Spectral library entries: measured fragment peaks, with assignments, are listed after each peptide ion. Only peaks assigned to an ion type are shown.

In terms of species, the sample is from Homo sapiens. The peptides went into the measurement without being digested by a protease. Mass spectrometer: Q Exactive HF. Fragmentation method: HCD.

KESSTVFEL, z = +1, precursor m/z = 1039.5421
- (84.082 82) "Imm-K-NH3"
- (101.109 6) "a1"
- (201.125 6) "int. TV"
- (230.152 9) "a2"
- (247.147 5) "int. VF"
- (258.111 15) "int. SST-H2O"
- (258.147 28) "b2"
- (276.121 9) "int. SST"
- (277.121 22) "int. FE"
- (345.180 15) "b3"
- (375.190 25) "int. SSTV"
- (408.216 11) "y3"
- (414.202 11) "b4-H2O"
- (432.213 14) "b4"
- (477.239 5) "int. TVFE"
- (505.265 8) "a5"
- (515.250 18) "b5-H2O"
- (533.261 24) "b5"
- (604.335 39) "a6"
- (614.319 46) "b6-H2O"
- (632.330 100) "b6"
- (751.403 18) "a7"
- (761.389 18) "b7-H2O"
- (779.399 41) "b7"
- (880.447 7) "a8"
- (890.432 13) "b8-H2O"
- (908.443 39) "b8"
- (1021.527 12) "prec-H2O"
Posterior probability: 99%

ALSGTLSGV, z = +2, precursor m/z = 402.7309
- (60.046 8) "Imm-S"
- (72.082 100) "Imm-V"
- (74.061 4) "Imm-T"
- (86.098 84) "Imm-L/I"
- (117.067 3) "int. SG-CO"
- (118.087 91) "y1"
- (145.062 17) "int. SG"
- (157.099 11) "y2-H2O"
- (157.135 97) "a2"
- (159.078 3) "int. GT"
- (173.130 4) "int. LS-CO"
- (175.109 84) "y2"
- (185.130 34) "b2"
- (187.145 3) "int. TL-CO"
- (201.125 11) "int. LS"
- (215.140 3) "int. TL"
- (228.100 14) "int. SGT-H2O"
- (240.136 3) "int. LSG-H2O"
- (244.131 4) "y3-H2O"
- (246.110 19) "int. SGT"
- (254.152 6) "b3-H2O"
- (258.148 3) "int. LSG"
- (262.142 17) "y3"
- (272.162 5) "b3"
- (311.175 4) "b4-H2O"
- (357.215 3) "y4-H2O"
- (359.196 6) "int. LSGT"
- (375.227 4) "y4"
- (412.222 13) "b5-H2O"
- (430.233 8) "b5"
- (525.307 4) "b6-H2O"
Posterior probability: 99%

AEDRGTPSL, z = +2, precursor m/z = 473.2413
- (70.066 100) "Imm-P"
- (74.061 3) "Imm-T"
- (84.046 5) "Imm-E-H2O"
- (86.098 77) "Imm-L/I"
- (102.056 13) "Imm-E"
- (132.103 54) "y1"
- (157.099 8) "int. PS-CO"
- (167.083 4) "int. PS-H2O"
- (173.094 18) "a2"
- (185.094 23) "int. PS"
- (201.089 12) "b2"
- (201.125 3) "y2-H2O"
- (219.136 9) "y2"
- (298.179 7) "y3-H2O"
- (306.643 4) "b6-H2O^2"
- (316.189 30) "y3"
- (355.169 10) "b7-H2O^2"
- (364.174 12) "b7^2"
- (398.686 6) "b8-H2O^2"
- (407.691 4) "b8^2"
- (430.209 4) "int. DRGT"
- (464.237 2) "prec-H2O^2"
- (529.240 3) "b5"
- (602.294 20) "a6"
- (612.278 14) "b6-H2O"
- (630.289 54) "b6"
- (745.390 9) "y7"
- (786.379 8) "a8"
- (796.364 13) "b8-H2O"
- (814.375 17) "b8"
Posterior probability: 99%